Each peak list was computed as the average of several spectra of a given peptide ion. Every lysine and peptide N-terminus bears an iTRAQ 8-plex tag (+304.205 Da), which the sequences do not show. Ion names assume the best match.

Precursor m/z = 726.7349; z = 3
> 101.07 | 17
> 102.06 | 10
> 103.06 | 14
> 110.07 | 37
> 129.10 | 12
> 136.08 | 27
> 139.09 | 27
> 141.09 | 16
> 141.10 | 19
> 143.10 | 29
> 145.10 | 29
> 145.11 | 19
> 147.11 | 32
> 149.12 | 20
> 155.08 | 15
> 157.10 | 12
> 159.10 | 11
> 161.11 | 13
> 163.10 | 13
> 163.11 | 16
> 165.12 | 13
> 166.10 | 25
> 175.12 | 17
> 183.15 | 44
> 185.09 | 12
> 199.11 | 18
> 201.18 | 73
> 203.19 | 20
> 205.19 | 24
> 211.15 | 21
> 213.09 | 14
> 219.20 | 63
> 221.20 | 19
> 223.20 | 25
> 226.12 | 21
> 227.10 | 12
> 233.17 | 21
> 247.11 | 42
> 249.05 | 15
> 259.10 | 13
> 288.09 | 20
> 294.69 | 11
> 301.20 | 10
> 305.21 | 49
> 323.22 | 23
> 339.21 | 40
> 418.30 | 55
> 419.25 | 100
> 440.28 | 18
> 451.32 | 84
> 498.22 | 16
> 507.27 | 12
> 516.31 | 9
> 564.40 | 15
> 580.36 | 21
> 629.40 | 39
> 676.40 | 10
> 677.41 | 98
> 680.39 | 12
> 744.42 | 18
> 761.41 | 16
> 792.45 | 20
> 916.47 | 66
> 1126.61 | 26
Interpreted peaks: y(1) at 451.32 | y(2) at 580.36 | y(3) at 677.41 | y(3)++ at 339.21 | y(4) at 792.45 | b(1) at 419.25 | b(2) at 516.31 | b(3) at 629.40 | b(4) at 744.42 | b(6) at 916.47 | b(8) at 1126.61 | internal-N[+0.9840]GD at 288.09 | internal-PIN[+0.9840]GD at 498.22 | imm. E at 102.06 | intact tag at 305.21
Assignment: NPIN[+0.9840]GDPIFLDPEK [99%]
Modifications: deamidation on N4; Elemental formula: C85[13C]14H156N22[15N]2O30; Theoretical neutral mass: 2177.1830 Da; Share of listed intensity explained: 36%; Cleavages seen: 10 of 13; Protein's organism: Escherichia coli; Order taken from the database: G5-D6, P7-I8, F9-L10

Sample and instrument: The sample under study is from Escherichia coli. Fragmentation method: HCD.